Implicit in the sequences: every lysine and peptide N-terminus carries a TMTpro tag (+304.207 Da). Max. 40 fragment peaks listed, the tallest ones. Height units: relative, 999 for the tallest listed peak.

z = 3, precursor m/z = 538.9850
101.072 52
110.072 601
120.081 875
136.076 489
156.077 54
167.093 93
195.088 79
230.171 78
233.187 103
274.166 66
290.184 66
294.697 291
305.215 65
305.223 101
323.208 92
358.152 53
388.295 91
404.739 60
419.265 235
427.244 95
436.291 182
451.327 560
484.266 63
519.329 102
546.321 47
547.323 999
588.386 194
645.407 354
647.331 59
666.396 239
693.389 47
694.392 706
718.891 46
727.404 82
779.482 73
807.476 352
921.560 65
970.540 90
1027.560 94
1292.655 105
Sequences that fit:
#1 NQFLYGHK, 99%
Modifications: only the fixed ones; Elemental formula: C63[13C]14H117N15[15N]4O18; Monoisotopic mass: 1613.9175 Da; Mass error: +9.7 ppm; Share of listed intensity explained: 83%; Bonds covered: 7 of 7; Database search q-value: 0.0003; Taxon: Mus musculus; Observed mass: 1613.933 Da
Fragment matches:
y1+ 451.327
y2+ 588.386
y2++ 294.697
y3+ 645.407
y3++ 323.208
y4++ 404.739
y5+ 921.560
b1+ 419.265
b2+ 547.323
b3+ 694.392
b4+ 807.476
b5+ 970.540
b6+ 1027.560
a2+ 519.329
a3+ 666.396
a4+ 779.482
GH-CO internal 167.093
GH internal 195.088
YGH internal 358.152
immonium Q 101.072
immonium H 110.072
immonium F 120.081
immonium Y 136.076

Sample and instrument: The material is from Mus musculus. Tissue fractions run on short SDS gels, in-gel trypsin digestion, 18-plex TMT labeling, pooling, basic pH reverse phase fractionation; nano C18 90 min gradient, Q Exactive HF data-dependent HCD MS/MS. Conditions of this sample: run type: fraction series; material: white adipose tissue; fraction: basic pH reverse phase fraction 40. Digested with trypsin. Setup: Q Exactive HF, HCD.